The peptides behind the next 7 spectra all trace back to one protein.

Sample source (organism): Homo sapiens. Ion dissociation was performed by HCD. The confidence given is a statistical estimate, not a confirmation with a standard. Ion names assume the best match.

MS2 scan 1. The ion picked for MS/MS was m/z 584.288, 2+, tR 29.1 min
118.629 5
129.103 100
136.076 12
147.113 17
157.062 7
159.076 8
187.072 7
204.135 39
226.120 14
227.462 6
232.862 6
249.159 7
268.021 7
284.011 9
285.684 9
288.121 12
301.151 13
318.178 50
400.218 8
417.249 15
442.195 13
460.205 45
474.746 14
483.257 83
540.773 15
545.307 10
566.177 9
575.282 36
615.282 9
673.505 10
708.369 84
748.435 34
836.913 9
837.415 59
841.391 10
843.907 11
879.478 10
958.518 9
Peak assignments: 147.113 y1; 204.135 y2; 318.178 y3; 417.249 y4; 545.307 y5; 708.369 y6; 837.415 y7; 483.257 y8^2; 540.773 y9^2; 460.205 b4; 129.103 y1-H2O; 301.151 y3-NH3; 400.218 y4-NH3; 474.746 y8-NH3^2; 442.195 b4-H2O; 575.282 p-H2O^2; 136.076 Y immonium
Proposed peptides:
* SDKEYQVNGK - confident

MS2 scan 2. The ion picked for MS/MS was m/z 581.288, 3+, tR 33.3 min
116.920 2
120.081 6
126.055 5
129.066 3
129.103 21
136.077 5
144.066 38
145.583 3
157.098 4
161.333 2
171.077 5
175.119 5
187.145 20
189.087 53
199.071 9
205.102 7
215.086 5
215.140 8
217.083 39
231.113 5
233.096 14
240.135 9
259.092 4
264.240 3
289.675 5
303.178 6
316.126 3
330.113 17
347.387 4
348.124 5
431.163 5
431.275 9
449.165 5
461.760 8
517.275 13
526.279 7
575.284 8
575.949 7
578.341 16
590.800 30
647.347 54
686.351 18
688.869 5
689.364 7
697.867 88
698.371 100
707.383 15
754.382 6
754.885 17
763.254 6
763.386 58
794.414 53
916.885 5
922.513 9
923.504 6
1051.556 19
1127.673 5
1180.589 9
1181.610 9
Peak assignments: 175.119 y1; 303.178 y2; 431.275 y3; 578.341 y4; 289.675 y4^2; 707.383 y5; 794.414 y6; 922.513 y7; 461.760 y7^2; 1051.556 y8; 526.279 y8^2; 1180.589 y9; 590.800 y9^2; 647.347 y10^2; 697.867 y11^2; 763.386 y12^2; 217.083 b2; 348.124 b3; 449.165 b4; 689.364 y5-H2O; 517.275 y8-H2O^2; 688.869 y11-H2O^2; 754.382 y12-H2O^2; 754.885 y12-NH3^2; 199.071 b2-H2O; 330.113 b3-H2O; 431.163 b4-H2O; 189.087 a2; 575.284 p-H2O^3; 187.145 TL-CO internal; 205.102 TM-CO internal; 215.086 TM-H2O internal; 215.140 TL internal; 233.096 TM internal; 259.092 EE internal; 120.081 F immonium; 698.371 y11^2 iso1
Proposed peptides:
* DTMTLEEKSEFKQR - confident

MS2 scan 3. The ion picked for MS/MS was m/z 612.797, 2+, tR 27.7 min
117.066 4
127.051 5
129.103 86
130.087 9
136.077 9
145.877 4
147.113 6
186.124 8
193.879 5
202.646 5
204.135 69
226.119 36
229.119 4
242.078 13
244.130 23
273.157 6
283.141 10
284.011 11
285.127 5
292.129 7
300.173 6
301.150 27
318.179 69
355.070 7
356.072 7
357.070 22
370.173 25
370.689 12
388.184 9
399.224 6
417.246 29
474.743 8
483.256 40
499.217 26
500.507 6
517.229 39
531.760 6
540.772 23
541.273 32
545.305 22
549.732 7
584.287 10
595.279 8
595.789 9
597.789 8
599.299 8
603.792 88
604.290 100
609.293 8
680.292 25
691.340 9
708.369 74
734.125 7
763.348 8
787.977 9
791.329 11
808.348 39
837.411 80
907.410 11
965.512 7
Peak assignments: 147.113 y1; 204.135 y2; 318.179 y3; 417.246 y4; 545.305 y5; 273.157 y5^2; 708.369 y6; 837.411 y7; 965.512 y8; 483.256 y8^2; 540.772 y9^2; 584.287 y10^2; 388.184 b4; 517.229 b5; 680.292 b6; 808.348 b7; 907.410 b8; 129.103 y1-H2O; 130.087 y1-NH3; 186.124 y2-H2O; 301.150 y3-NH3; 691.340 y6-NH3; 474.743 y8-NH3^2; 531.760 y9-H2O^2; 127.051 b2-H2O; 242.078 b3-H2O; 370.173 b4-H2O; 499.217 b5-H2O; 791.329 b7-NH3; 117.066 a2; 603.792 p-H2O^2; 604.290 p-NH3^2; 244.130 DK internal; 292.129 YQ internal; 136.077 Y immonium
Proposed peptides:
* GSDKEYQVNGK - confident

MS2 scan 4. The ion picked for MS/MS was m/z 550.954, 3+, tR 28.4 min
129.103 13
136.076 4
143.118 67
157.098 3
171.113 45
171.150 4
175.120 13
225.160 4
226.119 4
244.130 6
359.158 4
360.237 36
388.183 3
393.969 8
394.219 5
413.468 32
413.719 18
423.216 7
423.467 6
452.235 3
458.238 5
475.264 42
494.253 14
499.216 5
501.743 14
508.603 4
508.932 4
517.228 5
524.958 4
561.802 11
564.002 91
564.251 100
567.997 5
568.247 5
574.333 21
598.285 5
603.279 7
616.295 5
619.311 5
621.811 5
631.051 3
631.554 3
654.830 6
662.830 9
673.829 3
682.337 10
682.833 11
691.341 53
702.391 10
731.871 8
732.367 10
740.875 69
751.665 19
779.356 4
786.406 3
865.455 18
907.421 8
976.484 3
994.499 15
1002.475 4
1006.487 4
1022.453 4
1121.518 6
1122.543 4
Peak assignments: 175.120 y1; 360.237 y3; 475.264 y4; 574.333 y5; 702.391 y6; 865.455 y7; 994.499 y8; 561.802 y9^2; 619.311 y10^2; 662.830 y11^2; 691.341 y12^2; 740.875 y13^2; 494.253 y13^3; 171.113 b2; 786.406 b8; 458.238 y4-NH3; 976.484 y8-H2O; 682.337 y12-H2O^2; 682.833 y12-NH3^2; 731.871 y13-H2O^2; 732.367 y13-NH3^2; 143.118 a2; 129.103 VG-CO internal; 157.098 VG internal; 244.130 DK internal; 359.158 VGSD internal; 388.183 GSDK internal; 136.076 Y immonium
Proposed peptides:
* AVVGSDKEYQVN(+0.98)GKR - confident

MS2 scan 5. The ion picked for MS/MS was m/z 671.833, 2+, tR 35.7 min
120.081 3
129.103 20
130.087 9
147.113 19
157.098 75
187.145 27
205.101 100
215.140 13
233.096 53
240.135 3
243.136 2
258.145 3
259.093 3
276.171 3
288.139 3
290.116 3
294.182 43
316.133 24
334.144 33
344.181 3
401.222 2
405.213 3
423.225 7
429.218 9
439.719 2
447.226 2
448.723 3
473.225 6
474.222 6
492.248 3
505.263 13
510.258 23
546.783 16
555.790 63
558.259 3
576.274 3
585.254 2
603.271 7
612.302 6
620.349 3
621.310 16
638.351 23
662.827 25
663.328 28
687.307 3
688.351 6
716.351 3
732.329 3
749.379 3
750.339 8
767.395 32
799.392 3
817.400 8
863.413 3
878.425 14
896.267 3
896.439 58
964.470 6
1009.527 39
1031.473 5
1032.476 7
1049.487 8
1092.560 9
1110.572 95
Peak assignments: 147.113 y1; 294.182 y2; 423.225 y3; 510.258 y4; 638.351 y5; 767.395 y6; 896.439 y7; 448.723 y7^2; 1009.527 y8; 505.263 y8^2; 1110.572 y9; 555.790 y9^2; 621.310 y10^2; 233.096 b2; 334.144 b3; 447.226 b4; 576.274 b5; 1049.487 b9; 129.103 y1-H2O; 130.087 y1-NH3; 276.171 y2-H2O; 405.213 y3-H2O; 492.248 y4-H2O; 749.379 y6-H2O; 878.425 y7-H2O; 439.719 y7-H2O^2; 1092.560 y9-H2O; 546.783 y9-H2O^2; 612.302 y10-H2O^2; 316.133 b3-H2O; 429.218 b4-H2O; 558.259 b5-H2O; 687.307 b6-H2O; 1031.473 b9-H2O; 205.101 a2; 662.827 p-H2O^2; 187.145 TL-CO internal; 215.140 TL internal; 240.135 EK-H2O internal; 243.136 LE internal; 258.145 EK internal; 259.093 EE internal; 344.181 TLE internal; 473.225 TLEE internal; 474.222 EEKS internal; 120.081 F immonium; 663.328 p-H2O^2 iso1
Proposed peptides:
* TMTLEEKSEFK - confident

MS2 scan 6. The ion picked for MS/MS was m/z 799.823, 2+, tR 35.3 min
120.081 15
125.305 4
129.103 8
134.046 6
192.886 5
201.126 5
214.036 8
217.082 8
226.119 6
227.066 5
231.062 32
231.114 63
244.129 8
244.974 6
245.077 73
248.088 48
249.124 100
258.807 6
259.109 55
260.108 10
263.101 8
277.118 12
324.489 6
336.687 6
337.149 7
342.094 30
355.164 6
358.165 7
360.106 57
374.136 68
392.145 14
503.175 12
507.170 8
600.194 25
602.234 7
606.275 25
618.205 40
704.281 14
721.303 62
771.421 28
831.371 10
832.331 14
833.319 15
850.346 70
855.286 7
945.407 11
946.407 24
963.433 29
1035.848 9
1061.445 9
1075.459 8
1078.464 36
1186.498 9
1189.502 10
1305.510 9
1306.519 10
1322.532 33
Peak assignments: 134.046 y1; 248.088 y2; 606.275 y5; 721.303 y6; 850.346 y7; 963.433 y8; 1078.464 y9; 1322.532 y11; 277.118 b2; 392.145 b3; 231.062 y2-NH3; 360.106 y3-NH3; 704.281 y6-NH3; 832.331 y7-H2O; 833.319 y7-NH3; 945.407 y8-H2O; 946.407 y8-NH3; 1061.445 y9-NH3; 1189.502 y10-H2O; 1305.510 y11-NH3; 259.109 b2-H2O; 374.136 b3-H2O; 503.175 b4-H2O; 618.205 b5-H2O; 249.124 a2; 217.082 DE-CO internal; 227.066 DE-H2O internal; 244.129 DK internal; 245.077 DE internal; 358.165 EDL internal; 120.081 F immonium; 1306.519 y11-NH3 iso1
Proposed peptides:
* EFDEDLEDKTEND - confident

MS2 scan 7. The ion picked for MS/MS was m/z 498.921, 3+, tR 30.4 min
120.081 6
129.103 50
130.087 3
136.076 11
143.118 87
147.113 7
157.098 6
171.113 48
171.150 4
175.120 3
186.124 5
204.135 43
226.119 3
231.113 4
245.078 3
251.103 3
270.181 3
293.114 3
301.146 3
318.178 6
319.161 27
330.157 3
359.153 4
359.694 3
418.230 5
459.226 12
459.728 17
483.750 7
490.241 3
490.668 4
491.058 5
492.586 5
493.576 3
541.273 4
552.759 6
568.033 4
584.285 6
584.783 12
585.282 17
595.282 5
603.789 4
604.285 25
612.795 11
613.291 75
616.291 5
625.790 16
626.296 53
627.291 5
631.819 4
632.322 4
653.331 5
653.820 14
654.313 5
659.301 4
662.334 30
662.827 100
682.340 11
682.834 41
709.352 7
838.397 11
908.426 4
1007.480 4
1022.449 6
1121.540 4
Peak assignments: 147.113 y1; 204.135 y2; 319.161 y3; 418.230 y4; 709.352 y6; 838.397 y7; 483.750 y8^2; 584.783 y10^2; 613.291 y11^2; 662.827 y12^2; 171.113 b2; 270.181 b3; 129.103 y1-H2O; 130.087 y1-NH3; 186.124 y2-H2O; 604.285 y11-H2O^2; 653.820 y12-H2O^2; 654.313 y12-NH3^2; 143.118 a2; 157.098 VG internal; 293.114 EY internal; 136.076 Y immonium; 585.282 y10^2 iso1
Proposed peptides:
* AVVGSDKEYQVN(+0.98)GK - confident

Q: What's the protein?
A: Neuronal-specific septin-3 (SEPTIN3, Q9UH03).

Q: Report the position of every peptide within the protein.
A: DTMTLEEKSEFKQR (210-223), TMTLEEKSEFK (211-221), EFDEDLEDKTEND (240-252), AVVGSDKEYQVNGK (262-275), AVVGSDKEYQVNGKR (262-276), GSDKEYQVNGK (265-275), SDKEYQVNGK (266-275).

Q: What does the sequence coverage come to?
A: Covered: 42 of 358 residues = 12%.